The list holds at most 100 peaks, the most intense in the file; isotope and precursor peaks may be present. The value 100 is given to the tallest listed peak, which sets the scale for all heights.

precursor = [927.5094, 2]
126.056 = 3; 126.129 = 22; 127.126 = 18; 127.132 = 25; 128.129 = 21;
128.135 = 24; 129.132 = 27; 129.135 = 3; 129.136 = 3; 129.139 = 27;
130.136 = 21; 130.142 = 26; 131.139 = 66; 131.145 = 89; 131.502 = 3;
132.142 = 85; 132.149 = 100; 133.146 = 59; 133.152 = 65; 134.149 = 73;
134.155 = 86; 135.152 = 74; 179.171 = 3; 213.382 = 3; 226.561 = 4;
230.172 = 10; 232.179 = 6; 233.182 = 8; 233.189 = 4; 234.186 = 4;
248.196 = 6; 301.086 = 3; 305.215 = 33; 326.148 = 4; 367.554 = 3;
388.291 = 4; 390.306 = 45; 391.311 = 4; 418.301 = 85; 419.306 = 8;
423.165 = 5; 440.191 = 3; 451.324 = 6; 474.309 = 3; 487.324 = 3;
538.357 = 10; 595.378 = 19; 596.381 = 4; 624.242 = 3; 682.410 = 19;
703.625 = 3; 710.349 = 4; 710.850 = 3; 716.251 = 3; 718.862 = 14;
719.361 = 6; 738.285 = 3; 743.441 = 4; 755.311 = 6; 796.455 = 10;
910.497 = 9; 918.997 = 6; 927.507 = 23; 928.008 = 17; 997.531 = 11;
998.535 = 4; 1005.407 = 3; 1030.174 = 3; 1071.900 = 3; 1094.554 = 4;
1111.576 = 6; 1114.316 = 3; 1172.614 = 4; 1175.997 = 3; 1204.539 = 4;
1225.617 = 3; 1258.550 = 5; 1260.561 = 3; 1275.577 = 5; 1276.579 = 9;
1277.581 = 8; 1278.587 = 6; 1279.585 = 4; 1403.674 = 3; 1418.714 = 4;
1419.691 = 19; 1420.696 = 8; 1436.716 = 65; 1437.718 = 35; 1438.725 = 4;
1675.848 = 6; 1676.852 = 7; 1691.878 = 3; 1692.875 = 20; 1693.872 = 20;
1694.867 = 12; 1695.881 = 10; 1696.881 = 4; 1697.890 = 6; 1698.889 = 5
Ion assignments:
tag reporter 126.13
tag reporter 127.13
tag reporter 127.13
tag reporter 128.13
tag reporter 128.14
tag reporter 129.13
tag reporter 129.14
tag reporter 129.14
tag reporter 129.14
tag reporter 130.14
tag reporter 130.14
tag reporter 131.14
tag reporter 131.15
tag reporter 132.14
tag reporter 132.15
tag reporter 133.15
tag reporter 133.15
tag reporter 134.15
tag reporter 134.16
tag reporter 135.15
intact tag 305.22
int PGGN 326.15
a1 390.31
a1 iso1 391.31
b1 418.30
b1 iso1 419.31
int PGGNN 440.19
y1 451.32
y2 538.36
y3 595.38
y3 iso1 596.38
y4 682.41
y12-NH3^2 710.35
y12-NH3^2 iso1 710.85
y12^2 718.86
y12^2 iso1 719.36
b5 743.44
y5 796.46
y6 910.50
parent-NH3^2 919.00
parent^2 927.51
parent^2 iso1 928.01
y7 997.53
y7 iso1 998.54
y8-NH3 1094.55
y8 1111.58
b9 1172.61
y9 1225.62
y12-H2O 1418.71
y12-NH3 1419.69
y12-NH3 iso1 1420.70
y12 1436.72
y12 iso1 1437.72
y12 iso2 1438.73
Sequences that fit:
1. [+304.2071]-LPGGNNSNNSGSK[+304.2071] [high]
Elemental formula: C64[13C]14H130N20[15N]4O27 | Calculated mass: 1852.9888 Da | Error: +8.3 ppm | Intensity explained: 85% | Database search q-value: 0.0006 | Taxon: Mus musculus | Neutral mass: 1853.004 Da | Residues the ladder does not order: P2-G4

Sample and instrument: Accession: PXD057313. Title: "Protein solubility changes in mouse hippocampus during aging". Sample source (organism): Mus musculus. Conditions of this sample: run type: fraction series; material: hippocampus; fraction: 1. Cleaved with trypsin. Instrument used: Orbitrap Exploris 480. Fragmentation used: HCD.